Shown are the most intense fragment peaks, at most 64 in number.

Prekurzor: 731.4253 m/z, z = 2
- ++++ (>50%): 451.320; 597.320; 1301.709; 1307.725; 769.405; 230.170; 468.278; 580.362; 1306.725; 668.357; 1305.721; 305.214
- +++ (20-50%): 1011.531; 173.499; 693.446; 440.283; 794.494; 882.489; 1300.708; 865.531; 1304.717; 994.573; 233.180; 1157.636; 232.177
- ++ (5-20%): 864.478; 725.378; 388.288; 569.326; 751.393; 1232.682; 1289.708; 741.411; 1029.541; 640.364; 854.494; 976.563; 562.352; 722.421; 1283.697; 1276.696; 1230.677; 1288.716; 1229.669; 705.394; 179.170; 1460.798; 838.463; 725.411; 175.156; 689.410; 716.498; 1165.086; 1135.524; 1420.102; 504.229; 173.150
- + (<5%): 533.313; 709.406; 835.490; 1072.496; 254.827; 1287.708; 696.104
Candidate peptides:
1) (+304.21)-YEATLEK(+304.21) | 99%
Molecular formula: C54[13C]14H110N10[15N]4O20; Mass error: -0.8 ppm; Intensity explained: 54%; Bond coverage: 6 of 6; Protein: Albumin (Alb, P02770); Position in protein: 377-383; Species: Rattus norvegicus; Measured neutral mass: 1460.836 Da
What each peak is: 305.21 cleaved tag | 440.28 a1 | 451.32 y1 | 468.28 b1 | 562.35 y2-18 | 569.33 a2 | 580.36 y2 | 597.32 b2 | 640.36 a3 | 668.36 b3 | 693.45 y3 | 722.42 parent-18^2+ | 741.41 a4 | 751.39 b4-18 | 769.41 b4 | 794.49 y4 | 854.49 a5 | 864.48 b5-18 | 865.53 y5 | 882.49 b5 | 976.56 y6-18 | 994.57 y6 | 1011.53 b6

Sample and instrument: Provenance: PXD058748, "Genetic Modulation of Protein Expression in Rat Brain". Sample origin: Rattus norvegicus. Sample conditions: material: whole brain. The proteins were cleaved with trypsin. Run on Orbitrap Fusion, fragmented with HCD.